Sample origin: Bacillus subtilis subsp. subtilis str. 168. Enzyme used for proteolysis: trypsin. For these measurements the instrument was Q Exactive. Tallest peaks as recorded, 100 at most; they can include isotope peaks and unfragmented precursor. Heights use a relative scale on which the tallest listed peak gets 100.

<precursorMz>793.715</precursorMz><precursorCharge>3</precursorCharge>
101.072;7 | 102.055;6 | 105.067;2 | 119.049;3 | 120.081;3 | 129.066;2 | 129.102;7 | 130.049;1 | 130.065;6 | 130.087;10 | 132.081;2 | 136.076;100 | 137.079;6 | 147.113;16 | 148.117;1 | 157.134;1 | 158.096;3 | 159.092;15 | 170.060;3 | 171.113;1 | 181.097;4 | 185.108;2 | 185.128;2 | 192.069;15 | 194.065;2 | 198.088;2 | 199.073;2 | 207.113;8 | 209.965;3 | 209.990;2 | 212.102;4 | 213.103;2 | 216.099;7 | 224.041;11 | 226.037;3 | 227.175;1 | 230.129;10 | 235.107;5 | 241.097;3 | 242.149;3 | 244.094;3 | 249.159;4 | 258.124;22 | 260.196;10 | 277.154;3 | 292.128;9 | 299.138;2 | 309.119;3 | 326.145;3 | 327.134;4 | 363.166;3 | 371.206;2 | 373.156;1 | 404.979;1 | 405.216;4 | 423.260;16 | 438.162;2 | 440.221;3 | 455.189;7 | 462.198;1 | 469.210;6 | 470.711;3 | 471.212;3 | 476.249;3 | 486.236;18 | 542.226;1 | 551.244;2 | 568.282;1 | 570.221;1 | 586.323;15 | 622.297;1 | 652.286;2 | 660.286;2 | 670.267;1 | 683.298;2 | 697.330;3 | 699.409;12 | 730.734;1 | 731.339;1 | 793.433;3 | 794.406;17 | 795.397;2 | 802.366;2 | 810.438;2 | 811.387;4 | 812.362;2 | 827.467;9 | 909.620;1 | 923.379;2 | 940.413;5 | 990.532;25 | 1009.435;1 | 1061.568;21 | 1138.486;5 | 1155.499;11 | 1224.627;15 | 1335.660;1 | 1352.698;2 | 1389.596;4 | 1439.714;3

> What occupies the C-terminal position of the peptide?
Lysine [K].

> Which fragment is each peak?
147.113: y1+; 260.196: y2+; 423.260: y3+; 586.323: y4+; 699.409: y5+; 827.467: y6+; 990.532: y7+; 1061.568: y8+; 1224.627: y9+; 1352.698: y10+; 1439.714: y11+; 258.124: b2+; 371.206: b3+; 486.236: b4+; 697.330: b6+; 811.387: b7+; 940.413: b8+; 1155.499: b10+; 1389.596: b12+; 129.102: y1-H2O+; 130.087: y1-NH3+; 810.438: y6-NH3+; 1335.660: y10-NH3+; 923.379: b8-NH3+; 1009.435: b9-H2O+; 1138.486: b10-NH3+; 230.129: a2+; 157.134: internal AL-CO; 185.128: internal AL; 198.088: internal SQ-H2O; 207.113: internal YA-CO; 212.102: internal PN; 216.099: internal SQ; 235.107: internal YA; 242.149: internal QL; 244.094: internal NE; 249.159: internal LY-CO; 277.154: internal LY; 292.128: internal QY; 299.138: internal YY-CO; 326.145: internal PNN; 327.134: internal YY; 363.166: internal QYA; 405.216: internal YQL; 440.221: internal LYY; 455.189: internal PNNE; 476.249: internal AYQL; 101.072: Q immonium; 102.055: E immonium; 136.076: Y immonium; 159.092: W immonium; 137.079: Y immonium isotope; 148.117: y1+ isotope

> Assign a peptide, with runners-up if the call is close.
#1 WALDPNNESQYAYQLYYIK (firm)

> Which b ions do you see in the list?
b2, b3, b4, b6, b7, b8, b10 and b12.

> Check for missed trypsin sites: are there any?
No missed sites.

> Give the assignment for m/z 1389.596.
What appears at m/z 1389.596 is b12+, namely the first 12 residues (WALDPNNESQYA), charge 1+.

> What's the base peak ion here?
m/z 136.076 is labelled Y immonium, which refers to the immonium ion of tyrosine.